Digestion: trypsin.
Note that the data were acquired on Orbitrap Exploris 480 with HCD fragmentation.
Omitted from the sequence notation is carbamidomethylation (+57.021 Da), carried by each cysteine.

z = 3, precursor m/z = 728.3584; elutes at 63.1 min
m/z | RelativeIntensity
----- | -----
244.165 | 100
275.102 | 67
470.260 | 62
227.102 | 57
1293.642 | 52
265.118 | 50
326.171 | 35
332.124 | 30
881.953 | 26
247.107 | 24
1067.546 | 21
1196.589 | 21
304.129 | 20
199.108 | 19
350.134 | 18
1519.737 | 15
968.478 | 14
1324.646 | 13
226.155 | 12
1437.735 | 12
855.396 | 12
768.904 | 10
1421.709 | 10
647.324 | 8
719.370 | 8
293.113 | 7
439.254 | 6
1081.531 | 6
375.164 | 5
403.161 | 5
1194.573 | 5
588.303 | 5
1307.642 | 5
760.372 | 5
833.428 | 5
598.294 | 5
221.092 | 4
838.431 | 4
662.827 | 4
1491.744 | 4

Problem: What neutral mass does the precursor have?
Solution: Computed: 2182.053 Da. Method: (m/z − 1.00728) × 3.

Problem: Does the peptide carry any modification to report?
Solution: No.

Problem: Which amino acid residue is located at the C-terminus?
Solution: K, that is, lysine.

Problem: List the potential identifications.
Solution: EYGAPEVLQETQRPDPEPK 99%

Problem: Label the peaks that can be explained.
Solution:
m/z 199.11: int(PE-CO)
m/z 221.09: int(YG)
m/z 226.16: y2-H2O
m/z 227.10: int(PE)
m/z 244.17: y2
m/z 265.12: a2
m/z 275.10: b2-H2O
m/z 293.11: b2
m/z 326.17: int(PEV)
m/z 332.12: b3-H2O
m/z 350.13: b3
m/z 403.16: b4-H2O
m/z 439.25: int(PEVL)
m/z 470.26: y4
m/z 662.83: y11^2+
m/z 719.37: y12^2+
m/z 768.90: y13^2+
m/z 833.43: y14^2+
m/z 881.95: y15^2+
m/z 1067.55: y9
m/z 1196.59: y10
m/z 1324.65: y11
m/z 1437.74: y12

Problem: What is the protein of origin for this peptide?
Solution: Zinc-binding dehydrogenase superfamily (Quinone oxidoreductase, NADPH dependent) (Rmet_0924, Q1LPW6), residues 8 to 26.

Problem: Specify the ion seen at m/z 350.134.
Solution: m/z 350.134 is labelled b3, which refers to the first 3 residues (EYG), charge 1+.